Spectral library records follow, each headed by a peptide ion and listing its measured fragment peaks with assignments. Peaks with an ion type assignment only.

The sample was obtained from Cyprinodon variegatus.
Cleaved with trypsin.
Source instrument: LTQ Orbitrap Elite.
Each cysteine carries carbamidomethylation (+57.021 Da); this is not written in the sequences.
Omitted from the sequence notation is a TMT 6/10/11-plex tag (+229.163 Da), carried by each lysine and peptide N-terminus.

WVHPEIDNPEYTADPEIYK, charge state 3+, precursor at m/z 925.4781
110.072,0.083 H immonium
136.076,0.090 Y immonium
230.170,0.408 intact tag
324.120,0.073 int(DPE-H2O)
326.694,0.071 b(3)^2+
342.132,0.140 int(DPE)
376.276,0.246 y(1)
388.255,0.071 a(1)
487.327,0.090 a(2)
515.316,0.575 b(2)
539.340,0.521 y(2)
610.814,0.120 b(8)^2+
652.377,1.000 b(3)
652.424,0.137 y(3)
878.472,0.632 b(5)
878.524,0.642 y(5)
1106.585,0.269 b(7)
Confidence: firm, 99%

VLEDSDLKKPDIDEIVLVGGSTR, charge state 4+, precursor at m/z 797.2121
175.119,0.148 y(1)
230.170,0.963 intact tag
259.139,0.051 y(2)-NH3
276.167,0.052 y(2)
301.244,0.102 a(1)
329.240,0.110 b(1)
420.222,0.051 y(4)
442.324,0.068 b(2)
460.216,0.051 y(5)-NH3
477.242,0.206 y(5)
576.309,0.288 y(6)
643.382,0.132 b(11)^3+
668.378,0.062 b(4)-H2O
672.369,0.046 y(7)-NH3
679.901,0.080 b(8)^2+
686.389,0.200 b(4)
689.394,0.302 y(7)
719.420,0.302 b(13)^3+
788.464,0.321 y(8)
888.455,0.191 b(6)
901.538,0.120 y(9)
1030.586,0.322 y(10)
1258.701,0.364 y(12)
1470.785,0.318 y(14)
1928.129,0.536 b(11)
2285.277,1.000 b(14)
2370.362,0.209 a(15)
2398.368,0.660 b(15)
Confidence: firm, 99%